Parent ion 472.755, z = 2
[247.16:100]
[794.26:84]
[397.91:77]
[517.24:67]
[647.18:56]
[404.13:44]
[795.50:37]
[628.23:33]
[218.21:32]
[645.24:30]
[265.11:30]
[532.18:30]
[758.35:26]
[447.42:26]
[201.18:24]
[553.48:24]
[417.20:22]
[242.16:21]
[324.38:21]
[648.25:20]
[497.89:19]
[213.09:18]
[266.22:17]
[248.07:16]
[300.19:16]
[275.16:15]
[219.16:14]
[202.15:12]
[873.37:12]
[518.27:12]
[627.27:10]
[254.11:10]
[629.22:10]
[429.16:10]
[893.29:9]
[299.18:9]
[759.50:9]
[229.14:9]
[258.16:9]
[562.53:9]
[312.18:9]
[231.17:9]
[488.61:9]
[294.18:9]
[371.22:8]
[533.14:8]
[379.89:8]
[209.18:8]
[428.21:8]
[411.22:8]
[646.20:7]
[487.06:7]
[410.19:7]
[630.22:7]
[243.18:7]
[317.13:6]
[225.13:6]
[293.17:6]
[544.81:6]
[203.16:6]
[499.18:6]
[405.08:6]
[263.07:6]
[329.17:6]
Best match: ADLQLGEAK (firm)
Formula: C40H69N11O15; Monoisotopic mass: 943.4975 Da; Explained intensity: 29%; Bonds covered: 6 of 8; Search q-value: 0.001; From protein: Toxin YeeF (yeeF, O31506); Protein positions: 550-558; Species: Bacillus subtilis; Residues the ladder does not order: G6-E7, A8-K9
Ion assignments:
y2: 218.21
b3: 300.19
y3-18: 329.17
y7(2+): 379.89
y4: 404.13
y4+i: 405.08
b4-18: 410.19
b4-17: 411.22
b4: 428.21
y5-18: 499.18
y5: 517.24
y5+i: 518.27
y6-18: 627.27
y6-17: 628.23
y6-17+i: 629.22
y6: 645.24
y6+i: 646.20
y7: 758.35
y7+i: 759.50
y8: 873.37

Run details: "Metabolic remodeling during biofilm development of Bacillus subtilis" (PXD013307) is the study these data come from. Organism of origin: Bacillus subtilis subsp. subtilis NCIB 3610 = ATCC 6051 = DSM 10. Experimental condition: strain: NCIB 3610; material: pellicle biofilm cells; time: 28 h. Proteolysis was carried out with trypsin. Fragmentation by HCD. Low-resolution MS/MS; allow 0.5 m/z on fragment masses.